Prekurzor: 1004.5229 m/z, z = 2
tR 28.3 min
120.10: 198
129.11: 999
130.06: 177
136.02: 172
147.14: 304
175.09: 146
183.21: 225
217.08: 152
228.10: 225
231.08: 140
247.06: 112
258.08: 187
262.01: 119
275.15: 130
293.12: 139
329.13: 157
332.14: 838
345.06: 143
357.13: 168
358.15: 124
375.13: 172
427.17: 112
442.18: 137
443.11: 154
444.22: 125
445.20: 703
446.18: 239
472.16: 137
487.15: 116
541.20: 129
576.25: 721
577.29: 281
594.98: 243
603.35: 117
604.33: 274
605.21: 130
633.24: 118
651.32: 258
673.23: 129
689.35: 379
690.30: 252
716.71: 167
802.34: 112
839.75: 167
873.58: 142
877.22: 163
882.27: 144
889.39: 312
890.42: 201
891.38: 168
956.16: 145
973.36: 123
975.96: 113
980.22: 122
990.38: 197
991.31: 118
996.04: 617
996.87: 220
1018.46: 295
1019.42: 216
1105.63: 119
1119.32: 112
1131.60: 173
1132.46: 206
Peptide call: KVFNDSGEIESIIMLGQK
Estimated probability: 99%
PTMs: none
Chemical formula: C88H146N22O29S
Monoisotopic mass: 2007.0347 Da
Matched intensity: 59%
Bonds covered: 13 of 17
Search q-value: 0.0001
Order not shown by the fragments: K1-V2, N4-D5, S6-E8
Peak identities:
120.10 F immonium
129.11 y1-H2O
147.14 y1
228.10 b2
258.08 y2-NH3
275.15 y2
332.14 y3
357.13 b3-H2O
375.13 b3
427.17 y4-H2O
445.20 y4
446.18 y4 iso1
472.16 b4-NH3
576.25 y5
577.29 y5 iso1
604.33 b5
605.21 b5 iso1
673.23 b6-H2O
689.35 y6
802.34 y7
877.22 b8
889.39 y8
890.42 y8 iso1
973.36 b9-NH3
990.38 b9
991.31 b9 iso1
1018.46 y9
1019.42 y9 iso1
1119.32 b10
1131.60 y10

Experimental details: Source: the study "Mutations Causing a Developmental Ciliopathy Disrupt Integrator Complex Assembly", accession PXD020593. Species listed for the study: Drosophila melanogaster and Homo sapiens. Sample conditions: strain: S2. Proteolytic enzyme: trypsin. The instrument used was Orbitrap Fusion. Expect fragment mass errors of up to 0.5 m/z.